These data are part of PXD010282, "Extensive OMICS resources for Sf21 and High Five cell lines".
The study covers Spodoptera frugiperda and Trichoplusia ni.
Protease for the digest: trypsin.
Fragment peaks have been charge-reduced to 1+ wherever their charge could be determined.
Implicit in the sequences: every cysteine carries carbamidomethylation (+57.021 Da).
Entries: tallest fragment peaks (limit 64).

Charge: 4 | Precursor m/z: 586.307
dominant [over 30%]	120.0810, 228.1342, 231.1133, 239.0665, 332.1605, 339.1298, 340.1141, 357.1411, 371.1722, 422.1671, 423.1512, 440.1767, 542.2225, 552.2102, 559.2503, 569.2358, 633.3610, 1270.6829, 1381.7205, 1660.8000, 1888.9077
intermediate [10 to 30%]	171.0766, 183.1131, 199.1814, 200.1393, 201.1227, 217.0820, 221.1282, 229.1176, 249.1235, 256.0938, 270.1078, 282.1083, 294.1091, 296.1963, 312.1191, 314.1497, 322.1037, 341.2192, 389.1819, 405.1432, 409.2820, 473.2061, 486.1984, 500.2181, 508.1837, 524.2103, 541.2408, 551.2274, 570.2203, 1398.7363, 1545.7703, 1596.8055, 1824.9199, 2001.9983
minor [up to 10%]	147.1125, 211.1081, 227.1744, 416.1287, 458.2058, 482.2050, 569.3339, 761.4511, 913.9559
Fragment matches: 147.1125 is y1 +K, 633.3610 is y5, 761.4511 is y6 +K, 1270.6829 is y11, 1398.7363 is y12 +Q, 1545.7703 is y13 +M[Oxidation], 1660.8000 is y14 +D, 1888.9077 is y16 +DL, 2001.9983 is y17 +I, 228.1342 is b2 +LN, 341.2192 is b3 +L, 569.3339 is b5 +ID, 1381.7205 is y12-NH3, 1596.8055 is y14-CH4SO, 1824.9199 is y16-CH4SO, 211.1081 is b2-NH3, 200.1393 is a2, 120.0810 is F immonium
Putative IDs: {"LNLIDLDM[Oxidation]QGSDHLKPEFLK": "99%"}
PTMs: oxidation on M8
Chemical formula: C104H168N26O33S
Calculated monoisotopic mass: 2341.1988 Da
Intensity explained: 31%
Bonds covered: 11 of 19
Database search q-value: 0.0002
Order taken from the database: L1-N2, G10-L14, P16-L19